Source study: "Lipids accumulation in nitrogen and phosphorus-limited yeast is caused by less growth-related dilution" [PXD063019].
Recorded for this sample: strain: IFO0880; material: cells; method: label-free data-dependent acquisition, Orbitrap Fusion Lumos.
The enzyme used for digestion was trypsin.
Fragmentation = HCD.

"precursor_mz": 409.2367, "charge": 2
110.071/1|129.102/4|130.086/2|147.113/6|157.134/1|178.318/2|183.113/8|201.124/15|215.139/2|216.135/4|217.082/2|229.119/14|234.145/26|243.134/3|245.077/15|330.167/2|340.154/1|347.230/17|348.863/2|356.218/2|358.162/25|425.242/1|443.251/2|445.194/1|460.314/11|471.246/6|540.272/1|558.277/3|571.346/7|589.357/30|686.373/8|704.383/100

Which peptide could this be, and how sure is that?
IDELLSK
Match confidence: 99%
Alternatives: nothing close

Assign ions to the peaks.
129.10 -> y1-H2O, 130.09 -> y1-NH3, 147.11 -> y1, 201.12 -> a2, 215.14 -> int(EL-CO), 216.14 -> y2-H2O, 217.08 -> int(DE-CO), 229.12 -> b2, 234.15 -> y2, 243.13 -> int(EL), 245.08 -> int(DE), 330.17 -> a3, 340.15 -> b3-H2O, 347.23 -> y3, 356.22 -> int(ELL), 358.16 -> b3, 443.25 -> a4, 460.31 -> y4, 471.25 -> b4, 571.35 -> y5-H2O, 589.36 -> y5, 686.37 -> y6-H2O, 704.38 -> y6

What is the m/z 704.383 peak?
The peak at m/z 704.383 is the ion y6, which here means the last 6 residues (DELLSK), charge 1+.

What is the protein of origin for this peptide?
RHTO0S08e01244g1_1 (RHTO0S_08e01244g, A0A061B6H3, Rhodotorula toruloides), residues 598 to 604 (not unique: other genes encoding it, 1).

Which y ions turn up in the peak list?
y1, y2, y3, y4, y5 and y6.

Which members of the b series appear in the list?
b2, b3 and b4.